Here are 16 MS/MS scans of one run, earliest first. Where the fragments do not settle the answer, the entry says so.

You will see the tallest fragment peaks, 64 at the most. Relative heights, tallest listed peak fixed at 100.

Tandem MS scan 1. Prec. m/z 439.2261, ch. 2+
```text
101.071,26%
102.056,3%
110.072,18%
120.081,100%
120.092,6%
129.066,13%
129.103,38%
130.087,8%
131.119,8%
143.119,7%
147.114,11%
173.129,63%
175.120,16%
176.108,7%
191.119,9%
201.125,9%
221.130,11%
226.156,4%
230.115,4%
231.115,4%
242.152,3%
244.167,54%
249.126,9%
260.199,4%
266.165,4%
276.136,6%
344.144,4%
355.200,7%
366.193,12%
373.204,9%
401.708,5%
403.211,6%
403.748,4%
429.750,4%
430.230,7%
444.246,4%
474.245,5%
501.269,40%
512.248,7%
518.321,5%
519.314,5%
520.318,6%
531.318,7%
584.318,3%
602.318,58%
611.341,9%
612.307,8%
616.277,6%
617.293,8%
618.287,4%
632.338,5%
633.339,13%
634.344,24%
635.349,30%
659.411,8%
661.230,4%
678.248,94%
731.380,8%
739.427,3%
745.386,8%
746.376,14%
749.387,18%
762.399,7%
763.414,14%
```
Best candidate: GAFTGAEPK
Estimated probability: 99%
Assignments: y1 = 147.114; y2 = 244.167; y4 = 444.246; y5 = 501.269; y6 = 602.318; y7 = 749.387; b2 = 129.066; b3 = 276.136; y1-H2O = 129.103; y1-NH3 = 130.087; y2-H2O = 226.156; y3-H2O = 355.200; y7-H2O = 731.380; y7-H2O²⁺ = 366.193; y8-H2O²⁺ = 401.708; b7-H2O = 616.277; a2 = 101.071; internal FT-CO = 221.130; internal TGA = 230.115; internal FT-H2O = 231.115; internal FT = 249.126; immonium E = 102.056; immonium F = 120.081

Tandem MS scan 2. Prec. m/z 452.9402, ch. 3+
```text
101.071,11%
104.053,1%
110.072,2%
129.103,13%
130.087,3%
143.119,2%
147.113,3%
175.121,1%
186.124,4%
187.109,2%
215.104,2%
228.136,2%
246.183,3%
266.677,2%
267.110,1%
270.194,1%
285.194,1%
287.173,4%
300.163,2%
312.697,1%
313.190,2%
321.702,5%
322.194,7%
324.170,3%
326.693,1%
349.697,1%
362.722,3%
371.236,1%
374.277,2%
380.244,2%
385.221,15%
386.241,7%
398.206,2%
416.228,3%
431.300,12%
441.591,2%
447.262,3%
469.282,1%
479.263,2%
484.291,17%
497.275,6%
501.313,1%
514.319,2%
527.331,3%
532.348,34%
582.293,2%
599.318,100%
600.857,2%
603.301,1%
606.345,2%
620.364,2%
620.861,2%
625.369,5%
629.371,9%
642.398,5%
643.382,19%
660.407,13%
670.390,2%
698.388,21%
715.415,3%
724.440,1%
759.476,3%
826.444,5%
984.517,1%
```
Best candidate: VGTIRIEGVKER
Estimated probability: 90%
Assignments: y1 = 175.121; y10²⁺ = 600.857; y11²⁺ = 629.371; b4 = 371.236; b5 = 527.331; y11-H2O²⁺ = 620.364; y11-NH3²⁺ = 620.861; a2 = 129.103; precursor-NH3³⁺ = 447.262
Probably co-isolated: RIDVDVQTGKVK (3+), giving y1 = 147.113; y2 = 246.183; b2 = 270.194; y3 = 374.277; b3 = 385.221; y4 = 431.300; b4 = 484.291; y5 = 532.348; b5 = 599.318; y6 = 660.407; b6 = 698.388; y7 = 759.476; b7 = 826.444; b9 = 984.517

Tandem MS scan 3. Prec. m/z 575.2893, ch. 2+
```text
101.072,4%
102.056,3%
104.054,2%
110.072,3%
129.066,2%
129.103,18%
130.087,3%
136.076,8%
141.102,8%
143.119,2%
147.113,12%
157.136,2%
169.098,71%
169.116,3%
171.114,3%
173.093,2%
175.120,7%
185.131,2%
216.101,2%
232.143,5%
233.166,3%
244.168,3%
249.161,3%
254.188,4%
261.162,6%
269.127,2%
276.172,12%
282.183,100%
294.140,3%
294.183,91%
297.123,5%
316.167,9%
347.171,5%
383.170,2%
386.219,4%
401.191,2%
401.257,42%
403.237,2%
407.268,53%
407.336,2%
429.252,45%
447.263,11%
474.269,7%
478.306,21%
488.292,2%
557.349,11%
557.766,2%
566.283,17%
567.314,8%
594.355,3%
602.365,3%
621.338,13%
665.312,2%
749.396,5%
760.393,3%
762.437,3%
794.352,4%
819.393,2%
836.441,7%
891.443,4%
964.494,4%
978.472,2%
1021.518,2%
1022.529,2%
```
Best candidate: QGQSQFALDR
Estimated probability: 90%
Assignments: y1 = 175.120; y3 = 403.237; y4 = 474.269; y5 = 621.338; y6 = 749.396; y7 = 836.441; y8 = 964.494; y9 = 1021.518; y7-NH3 = 819.393; b3-NH3 = 297.123; b4-H2O = 383.170; a1 = 101.072; precursor-H2O²⁺ = 566.283; y9 13C = 1022.529

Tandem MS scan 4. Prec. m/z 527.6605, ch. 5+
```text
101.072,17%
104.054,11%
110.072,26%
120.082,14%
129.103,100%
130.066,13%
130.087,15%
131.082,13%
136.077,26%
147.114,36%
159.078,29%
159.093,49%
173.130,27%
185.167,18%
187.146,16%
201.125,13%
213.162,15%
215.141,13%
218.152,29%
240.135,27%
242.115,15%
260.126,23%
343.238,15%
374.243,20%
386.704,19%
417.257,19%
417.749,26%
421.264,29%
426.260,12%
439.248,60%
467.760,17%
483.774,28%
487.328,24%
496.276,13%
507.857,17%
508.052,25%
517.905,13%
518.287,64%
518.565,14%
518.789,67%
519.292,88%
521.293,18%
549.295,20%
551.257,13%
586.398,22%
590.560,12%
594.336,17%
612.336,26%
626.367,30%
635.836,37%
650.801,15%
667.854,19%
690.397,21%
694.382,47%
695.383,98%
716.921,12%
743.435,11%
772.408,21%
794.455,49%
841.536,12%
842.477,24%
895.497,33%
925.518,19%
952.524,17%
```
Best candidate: EKFSEKNESGM[Oxidation]QWADQHVIGVAK
Estimated probability: 90%
Assignments: y1 = 147.114; y2 = 218.152; y4 = 374.243; y5 = 487.328; y6 = 586.398; y8²⁺ = 426.260; y9²⁺ = 483.774; y10²⁺ = 519.292; y11²⁺ = 612.336; y1-H2O = 129.103; y1-NH3 = 130.087; y2-NH3 = 201.125; y8-NH3²⁺ = 417.749; y12-NH3²⁺ = 667.854; b2-H2O = 240.135; immonium Q = 101.072; immonium M = 104.054; immonium H = 110.072; immonium F = 120.082; immonium W = 159.093

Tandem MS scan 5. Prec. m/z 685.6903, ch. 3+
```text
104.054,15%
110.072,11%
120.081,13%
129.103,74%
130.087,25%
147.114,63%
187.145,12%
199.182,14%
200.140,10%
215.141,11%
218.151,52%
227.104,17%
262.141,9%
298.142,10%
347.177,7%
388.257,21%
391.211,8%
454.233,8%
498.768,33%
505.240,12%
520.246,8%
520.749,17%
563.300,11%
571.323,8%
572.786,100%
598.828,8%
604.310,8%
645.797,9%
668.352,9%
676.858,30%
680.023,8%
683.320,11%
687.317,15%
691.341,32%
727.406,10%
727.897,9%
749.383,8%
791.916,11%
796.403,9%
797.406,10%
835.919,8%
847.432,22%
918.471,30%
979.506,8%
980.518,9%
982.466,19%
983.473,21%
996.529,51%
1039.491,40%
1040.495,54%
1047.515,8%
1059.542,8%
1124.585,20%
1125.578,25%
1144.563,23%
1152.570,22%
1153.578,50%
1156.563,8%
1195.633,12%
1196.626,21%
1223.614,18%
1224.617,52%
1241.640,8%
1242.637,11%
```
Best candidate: SAVKFILEHNTQPNVDDK
Estimated probability: 60%
Competing matches: other, probability 40%
Assignments: y1 = 147.114; y2 = 262.141; y1-H2O = 129.103; y1-NH3 = 130.087; precursor-NH3³⁺ = 680.023; immonium H = 110.072; immonium F = 120.081
Probably co-isolated: FSRYELGEGLAK (2+), giving y2 = 218.151; y4 = 388.257; b3 = 391.211; b5 = 683.320; b6 = 796.403; y9 = 979.506; b8 = 982.466; b9 = 1039.491; b10 = 1152.570; b11 = 1223.614

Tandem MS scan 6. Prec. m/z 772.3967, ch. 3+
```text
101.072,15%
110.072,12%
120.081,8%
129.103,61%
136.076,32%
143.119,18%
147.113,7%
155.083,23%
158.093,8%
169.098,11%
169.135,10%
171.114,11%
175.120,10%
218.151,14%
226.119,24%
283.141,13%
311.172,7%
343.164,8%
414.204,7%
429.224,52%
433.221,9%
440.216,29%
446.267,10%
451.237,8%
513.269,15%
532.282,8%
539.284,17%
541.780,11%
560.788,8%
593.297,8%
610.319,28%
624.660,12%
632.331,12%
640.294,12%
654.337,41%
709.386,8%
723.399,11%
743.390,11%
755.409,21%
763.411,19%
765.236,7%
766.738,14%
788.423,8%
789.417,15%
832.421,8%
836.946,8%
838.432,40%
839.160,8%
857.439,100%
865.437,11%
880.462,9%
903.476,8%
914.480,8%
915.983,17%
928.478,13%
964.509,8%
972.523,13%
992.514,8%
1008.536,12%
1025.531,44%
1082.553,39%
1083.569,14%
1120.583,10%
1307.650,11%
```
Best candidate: AVPVNEVALDPGAGPAPQADLDAK
Estimated probability: 90%
Assignments: y1 = 147.113; y2 = 218.151; y4 = 446.267; y6 = 632.331; y8 = 857.439; y8²⁺ = 429.224; y9 = 928.478; y10 = 1025.531; y10²⁺ = 513.269; y11 = 1082.553; y11²⁺ = 541.780; y14²⁺ = 654.337; b2 = 171.114; b6 = 610.319; b7 = 709.386; b10 = 1008.536; y1-H2O = 129.103; b6-NH3 = 593.297; a2 = 143.119; internal PG = 155.083; internal PA = 169.098; internal PQ = 226.119; internal PGAG = 283.141; internal PVN = 311.172; internal VNE = 343.164; internal PVNE = 440.216; internal PVNEV = 539.284; internal PQADLD = 640.294; immonium Q = 101.072

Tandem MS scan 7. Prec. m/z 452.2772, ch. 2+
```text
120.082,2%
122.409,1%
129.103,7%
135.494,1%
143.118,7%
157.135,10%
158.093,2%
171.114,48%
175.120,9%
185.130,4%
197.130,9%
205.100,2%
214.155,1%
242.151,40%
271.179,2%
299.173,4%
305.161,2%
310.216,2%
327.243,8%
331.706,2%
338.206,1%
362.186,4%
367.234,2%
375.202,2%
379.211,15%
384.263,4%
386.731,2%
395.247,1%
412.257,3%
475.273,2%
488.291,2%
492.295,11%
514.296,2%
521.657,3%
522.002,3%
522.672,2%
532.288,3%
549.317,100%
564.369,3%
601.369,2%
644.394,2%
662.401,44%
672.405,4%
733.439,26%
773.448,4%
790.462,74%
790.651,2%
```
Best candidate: LGALGLGFR
Estimated probability: 99%
Assignments: y1 = 175.120; y3 = 379.211; y4 = 492.295; y5 = 549.317; y6 = 662.401; y6²⁺ = 331.706; y7 = 733.439; y8 = 790.462; b2 = 171.114; b3 = 242.151; b5 = 412.257; y1-NH3 = 158.093; y2-NH3 = 305.161; y3-NH3 = 362.186; y4-NH3 = 475.273; y5-NH3 = 532.288; a2 = 143.118; a3 = 214.155; a5 = 384.263; internal AL-CO = 157.135; internal AL = 185.130; internal GF = 205.100; internal GALG = 299.173; internal GLGF = 375.202; immonium F = 120.082

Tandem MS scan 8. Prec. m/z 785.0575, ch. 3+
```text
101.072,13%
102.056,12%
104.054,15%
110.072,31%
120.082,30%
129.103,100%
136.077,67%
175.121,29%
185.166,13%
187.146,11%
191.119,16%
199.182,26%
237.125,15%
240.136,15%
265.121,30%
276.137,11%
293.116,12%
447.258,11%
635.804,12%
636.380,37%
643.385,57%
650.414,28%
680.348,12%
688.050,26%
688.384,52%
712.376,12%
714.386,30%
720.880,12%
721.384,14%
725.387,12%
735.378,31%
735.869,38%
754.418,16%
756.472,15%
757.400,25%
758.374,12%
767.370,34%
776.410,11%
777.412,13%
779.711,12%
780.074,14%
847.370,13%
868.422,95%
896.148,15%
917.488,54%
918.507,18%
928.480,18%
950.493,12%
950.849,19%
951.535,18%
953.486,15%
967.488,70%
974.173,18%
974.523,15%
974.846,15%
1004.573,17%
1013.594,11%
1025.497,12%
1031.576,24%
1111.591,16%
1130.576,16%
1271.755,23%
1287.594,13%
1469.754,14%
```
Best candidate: LKNFGYDAYTNVVTSTQFER
Estimated probability: 90%
Assignments: y1 = 175.121; y5 = 680.348; y6 = 767.370; y7 = 868.422; y8 = 967.488; y13²⁺ = 758.374; b11 = 1287.594; b18²⁺ = 1025.497; immonium Q = 101.072; immonium E = 102.056; immonium F = 120.082; immonium Y = 136.077

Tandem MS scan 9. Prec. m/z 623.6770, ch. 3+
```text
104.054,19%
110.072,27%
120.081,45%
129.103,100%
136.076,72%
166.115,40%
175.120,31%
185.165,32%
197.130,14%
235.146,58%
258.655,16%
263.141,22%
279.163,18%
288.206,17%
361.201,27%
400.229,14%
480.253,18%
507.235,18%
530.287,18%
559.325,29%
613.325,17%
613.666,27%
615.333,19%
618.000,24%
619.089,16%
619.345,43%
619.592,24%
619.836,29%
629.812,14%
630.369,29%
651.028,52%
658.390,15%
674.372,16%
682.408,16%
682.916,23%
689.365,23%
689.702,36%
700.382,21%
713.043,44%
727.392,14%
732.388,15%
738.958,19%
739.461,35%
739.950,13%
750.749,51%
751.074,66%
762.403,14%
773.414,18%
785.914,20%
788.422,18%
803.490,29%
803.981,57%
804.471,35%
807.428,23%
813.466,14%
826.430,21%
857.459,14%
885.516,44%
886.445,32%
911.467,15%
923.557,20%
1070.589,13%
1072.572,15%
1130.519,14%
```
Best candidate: VRAMEILQELEPERR
Estimated probability: 90%
Assignments: y1 = 175.120; y2²⁺ = 166.115; y4²⁺ = 279.163; y6²⁺ = 400.229; y13²⁺ = 807.428; b6 = 700.382; b7 = 813.466; b9 = 1070.589; y7-NH3 = 911.467; b2-NH3²⁺ = 120.081; precursor-NH3³⁺ = 618.000; immonium M = 104.054

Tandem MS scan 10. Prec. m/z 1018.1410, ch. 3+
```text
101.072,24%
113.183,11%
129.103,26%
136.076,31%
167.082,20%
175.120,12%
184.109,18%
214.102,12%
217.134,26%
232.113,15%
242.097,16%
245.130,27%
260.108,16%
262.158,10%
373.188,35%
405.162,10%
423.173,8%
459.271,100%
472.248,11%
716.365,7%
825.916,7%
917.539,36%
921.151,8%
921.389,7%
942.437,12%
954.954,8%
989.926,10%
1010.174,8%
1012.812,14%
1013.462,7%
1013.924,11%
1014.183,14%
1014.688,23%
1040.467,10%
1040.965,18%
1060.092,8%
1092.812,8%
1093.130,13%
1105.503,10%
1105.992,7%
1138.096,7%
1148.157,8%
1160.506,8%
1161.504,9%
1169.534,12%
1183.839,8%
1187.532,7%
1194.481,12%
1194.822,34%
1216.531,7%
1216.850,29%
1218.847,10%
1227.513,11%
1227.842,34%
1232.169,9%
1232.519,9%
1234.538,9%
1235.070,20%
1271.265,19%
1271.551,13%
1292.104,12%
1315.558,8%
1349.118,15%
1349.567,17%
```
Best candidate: DLKDLMQEGDEEGEGMSGVDPRYVINR
Estimated probability: 60%
Competing matches: other, probability 40%
Assignments: y1 = 175.120; y7 = 917.539; y7²⁺ = 459.271; y19²⁺ = 1040.467; y22²⁺ = 1234.538; b4 = 472.248; b6 = 716.365; y21-NH3²⁺ = 1160.506; b9-NH3 = 1013.462; immonium Q = 101.072; immonium Y = 136.076; y19²⁺ 13C = 1040.965

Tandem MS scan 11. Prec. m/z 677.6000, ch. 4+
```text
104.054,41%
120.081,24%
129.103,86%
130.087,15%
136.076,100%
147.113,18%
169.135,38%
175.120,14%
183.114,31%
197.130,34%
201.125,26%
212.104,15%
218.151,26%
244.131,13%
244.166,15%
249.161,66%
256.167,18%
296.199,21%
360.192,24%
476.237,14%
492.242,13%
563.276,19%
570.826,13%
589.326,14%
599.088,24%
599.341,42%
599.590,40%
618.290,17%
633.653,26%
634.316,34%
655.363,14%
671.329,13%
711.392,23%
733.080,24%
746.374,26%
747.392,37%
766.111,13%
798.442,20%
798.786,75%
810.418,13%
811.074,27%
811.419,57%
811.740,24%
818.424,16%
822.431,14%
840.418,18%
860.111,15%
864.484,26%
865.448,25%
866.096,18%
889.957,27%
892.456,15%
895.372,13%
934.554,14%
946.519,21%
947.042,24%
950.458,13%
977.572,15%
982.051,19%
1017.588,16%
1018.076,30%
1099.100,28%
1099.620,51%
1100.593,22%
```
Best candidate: IYGTAFEKQADLDDYLFKLEEAK
Estimated probability: 90%
Assignments: y1 = 147.113; y2 = 218.151; y4 = 476.237; y5 = 589.326; y7 = 864.484; y8 = 977.572; y9²⁺ = 570.826; y21³⁺ = 811.074; y1-H2O = 129.103; y1-NH3 = 130.087; y2-NH3 = 201.125; b8-H2O = 892.456; a2 = 249.161; immonium F = 120.081; immonium Y = 136.076

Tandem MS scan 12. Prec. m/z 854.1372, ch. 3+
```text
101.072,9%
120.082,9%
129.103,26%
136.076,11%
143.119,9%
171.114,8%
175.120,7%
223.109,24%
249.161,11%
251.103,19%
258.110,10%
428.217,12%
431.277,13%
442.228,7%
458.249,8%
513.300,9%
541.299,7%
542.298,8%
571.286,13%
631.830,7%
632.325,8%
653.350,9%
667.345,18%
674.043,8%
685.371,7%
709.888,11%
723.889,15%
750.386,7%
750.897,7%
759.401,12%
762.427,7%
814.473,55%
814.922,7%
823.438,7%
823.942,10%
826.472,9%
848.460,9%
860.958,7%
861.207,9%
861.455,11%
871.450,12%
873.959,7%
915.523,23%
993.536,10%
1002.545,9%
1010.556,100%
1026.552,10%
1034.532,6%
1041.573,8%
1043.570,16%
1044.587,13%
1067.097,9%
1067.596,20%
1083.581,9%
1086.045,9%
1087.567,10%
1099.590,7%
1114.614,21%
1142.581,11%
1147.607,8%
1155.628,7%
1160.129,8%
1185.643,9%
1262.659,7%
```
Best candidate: SYIDKARELGEALAQTPEIQSIK
Estimated probability: 90%
Assignments: y7 = 814.473; y8 = 915.523; y9 = 1043.570; y10 = 1114.614; y19²⁺ = 1041.573; y21²⁺ = 1155.628; b2 = 251.103; b11 = 1262.659; b11²⁺ = 631.830; b12²⁺ = 667.345; b13²⁺ = 723.889; b14²⁺ = 759.401; b15²⁺ = 823.438; b16²⁺ = 873.959; y1-H2O = 129.103; y9-NH3 = 1026.552; b14-H2O²⁺ = 750.386; b14-NH3²⁺ = 750.897; b15-NH3²⁺ = 814.922; b19-H2O²⁺ = 1034.532; b21-NH3²⁺ = 1142.581; a2 = 223.109; precursor-NH3³⁺ = 848.460; internal GEA = 258.110; immonium Q = 101.072; immonium Y = 136.076; b15²⁺ 13C = 823.942

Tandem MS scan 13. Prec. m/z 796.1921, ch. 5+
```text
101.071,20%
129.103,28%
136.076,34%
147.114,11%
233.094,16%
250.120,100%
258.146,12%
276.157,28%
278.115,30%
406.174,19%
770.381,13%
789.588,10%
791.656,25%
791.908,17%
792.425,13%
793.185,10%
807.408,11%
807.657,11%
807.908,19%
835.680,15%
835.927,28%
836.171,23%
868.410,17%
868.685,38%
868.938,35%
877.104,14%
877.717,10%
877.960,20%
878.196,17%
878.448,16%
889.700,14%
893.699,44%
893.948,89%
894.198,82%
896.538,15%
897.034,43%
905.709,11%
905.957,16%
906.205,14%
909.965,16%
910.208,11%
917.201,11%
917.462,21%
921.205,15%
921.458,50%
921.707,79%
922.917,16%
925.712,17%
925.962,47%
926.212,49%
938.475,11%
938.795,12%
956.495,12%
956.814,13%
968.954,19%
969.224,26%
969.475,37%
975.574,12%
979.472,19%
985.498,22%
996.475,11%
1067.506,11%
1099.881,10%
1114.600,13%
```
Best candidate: NYQTMLDLNAGKGPVYM[Oxidation]RTEEAIANLAKQYEGDEK
Estimated probability: 35%
Competing matches: NYQTM[Oxidation]LDLNAGKGPVYMRTEEAIANLAKQYEGDEK, probability 20%; other, probability 45%
Assignments (best match): y1 = 147.114; y2 = 276.157; y8 = 996.475; y9 = 1067.506; y25³⁺ = 938.475; b2 = 278.115; b3 = 406.174; b8 = 979.472; y1-H2O = 129.103; y2-H2O = 258.146; a2 = 250.120; immonium Q = 101.071; immonium Y = 136.076

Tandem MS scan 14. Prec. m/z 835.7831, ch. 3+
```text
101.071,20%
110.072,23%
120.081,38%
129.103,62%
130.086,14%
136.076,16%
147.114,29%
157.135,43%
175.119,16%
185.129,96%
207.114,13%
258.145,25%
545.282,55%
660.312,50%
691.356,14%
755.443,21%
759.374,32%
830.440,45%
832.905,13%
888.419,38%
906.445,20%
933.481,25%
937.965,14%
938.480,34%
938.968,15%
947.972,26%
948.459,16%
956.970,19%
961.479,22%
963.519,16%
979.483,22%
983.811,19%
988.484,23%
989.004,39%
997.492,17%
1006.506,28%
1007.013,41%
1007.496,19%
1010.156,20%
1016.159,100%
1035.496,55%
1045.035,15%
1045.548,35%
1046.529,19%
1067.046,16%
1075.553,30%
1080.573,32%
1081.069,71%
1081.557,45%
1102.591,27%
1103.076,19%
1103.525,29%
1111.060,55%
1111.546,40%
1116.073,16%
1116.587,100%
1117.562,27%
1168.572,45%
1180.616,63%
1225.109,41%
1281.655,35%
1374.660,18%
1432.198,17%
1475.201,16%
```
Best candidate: AYAEEPVRNRVEAFLETLAAQK
Estimated probability: 90%
Assignments: y1 = 147.114; b16²⁺ = 937.965; b17²⁺ = 988.484; b18²⁺ = 1045.035; b19²⁺ = 1080.573; b20²⁺ = 1116.073; y1-H2O = 129.103; y1-NH3 = 130.086; y2-NH3 = 258.145; b10-H2O = 1168.572; b17-H2O²⁺ = 979.483; a2 = 207.114; immonium Q = 101.071; immonium F = 120.081; immonium Y = 136.076; b19²⁺ 13C = 1081.069

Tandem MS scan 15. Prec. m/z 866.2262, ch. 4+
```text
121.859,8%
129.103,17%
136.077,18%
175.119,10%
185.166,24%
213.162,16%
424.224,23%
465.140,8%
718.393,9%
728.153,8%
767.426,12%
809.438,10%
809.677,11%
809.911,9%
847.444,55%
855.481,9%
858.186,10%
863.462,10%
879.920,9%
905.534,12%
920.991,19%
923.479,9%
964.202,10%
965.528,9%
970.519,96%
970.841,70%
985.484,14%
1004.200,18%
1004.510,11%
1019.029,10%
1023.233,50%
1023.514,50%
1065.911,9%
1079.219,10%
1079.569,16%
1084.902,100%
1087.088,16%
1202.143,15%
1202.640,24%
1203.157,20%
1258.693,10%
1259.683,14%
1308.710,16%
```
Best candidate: ALGLTEREIARPFVGVVNSYTELVPGHMHLR
Estimated probability: 60%
Competing matches: other, probability 40%
Assignments: y1 = 175.119; y7 = 847.444; y7²⁺ = 424.224; y18²⁺ = 1004.510; b16²⁺ = 855.481; b20²⁺ = 1087.088; b22²⁺ = 1202.143; b23²⁺ = 1258.693; b9-H2O = 965.528; immonium Y = 136.077; b22²⁺ 13C = 1202.640

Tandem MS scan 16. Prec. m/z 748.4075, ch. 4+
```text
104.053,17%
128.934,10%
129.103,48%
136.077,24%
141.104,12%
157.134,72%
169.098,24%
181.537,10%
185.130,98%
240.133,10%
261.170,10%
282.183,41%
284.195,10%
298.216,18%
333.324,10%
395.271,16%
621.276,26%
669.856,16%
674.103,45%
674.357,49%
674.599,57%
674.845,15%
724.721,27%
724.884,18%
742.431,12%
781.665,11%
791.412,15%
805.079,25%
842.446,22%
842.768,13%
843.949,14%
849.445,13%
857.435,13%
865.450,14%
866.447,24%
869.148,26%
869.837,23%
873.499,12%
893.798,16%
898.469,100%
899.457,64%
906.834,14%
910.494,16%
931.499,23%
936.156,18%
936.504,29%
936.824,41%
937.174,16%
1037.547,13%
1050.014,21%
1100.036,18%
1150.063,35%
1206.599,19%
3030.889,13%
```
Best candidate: ALLPALITVEKEMNELRYATLPDMMK
Estimated probability: 90%
Assignments: y5 = 621.276; y11²⁺ = 669.856; y13²⁺ = 791.412; y17²⁺ = 1050.014; y19²⁺ = 1150.063; y20²⁺ = 1206.599; y21³⁺ = 842.446; y23³⁺ = 898.469; y23⁴⁺ = 674.103; y24³⁺ = 936.156; b2 = 185.130; b3 = 298.216; b4 = 395.271; y1-H2O = 129.103; a2 = 157.134; internal LPA = 282.183; immonium M = 104.053; immonium Y = 136.077; y23⁴⁺ 13C = 674.357

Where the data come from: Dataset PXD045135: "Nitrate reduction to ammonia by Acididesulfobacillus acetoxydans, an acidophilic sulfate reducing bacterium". Species sampled: Acididesulfobacillus acetoxydans. Recorded for this sample: strain: DSM 29876; material: cells; medium: anoxic basal medium with glycerol and yeast extract; time: mid-exponential phase; treatment: sulfate as electron acceptor (20 mM sulfate). Proteins were subjected to digestion with trypsin. Mass spectrometer: Orbitrap Exploris 480. Fragmentation method: HCD.